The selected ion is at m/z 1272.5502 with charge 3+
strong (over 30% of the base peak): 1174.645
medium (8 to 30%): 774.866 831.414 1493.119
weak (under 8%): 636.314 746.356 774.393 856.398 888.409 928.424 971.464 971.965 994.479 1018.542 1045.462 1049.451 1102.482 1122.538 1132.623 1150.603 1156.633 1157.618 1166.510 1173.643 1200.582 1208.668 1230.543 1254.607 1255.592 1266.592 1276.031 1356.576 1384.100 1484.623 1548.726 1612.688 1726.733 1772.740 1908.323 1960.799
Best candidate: [Gln->pyro-Glu]-QPSGGQMHSGVGSYQQNSM[Oxidation]GSYGPQGSQYGPQGGYPR 90%
Formula: C160H231N49O57S2; Error: +4.3 ppm; Cleavages seen: 15 of 36; Species: Mus musculus
Matched peaks: 746.356 [y14^2] | 774.393 [y7] | 774.866 [y15^2] | 831.414 [y8] | 856.398 [y16^2] | 928.424 [y18^2] | 994.479 [y9] | 1045.462 [y20^2] | 1049.451 [b11] | 1102.482 [y21^2] | 1122.538 [y10] | 1166.510 [y22^2] | 1230.543 [y23^2] | 1266.592 [y12] | 1356.576 [b14] | 1384.100 [y26^2] | 1484.623 [b15] | 1493.119 [b29^2] | 1548.726 [y15] | 1612.688 [b16] | 1726.733 [b17] | 1772.740 [b35^2] | 1908.323 [prec^2] | 1960.799 [b19]

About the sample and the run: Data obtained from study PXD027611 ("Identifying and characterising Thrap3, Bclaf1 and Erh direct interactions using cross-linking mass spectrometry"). The sample comes from Mus musculus. Experimental condition: strain: mouse embryonic stem cells; material: nuclear extract; treatment: DSSO cross-linking; extract: anti-ARID1A immunoprecipitation, high-pH reversed-phase fractionated. enzyme=trypsin. MS2 spectra: CID, acquired on Orbitrap Fusion Lumos.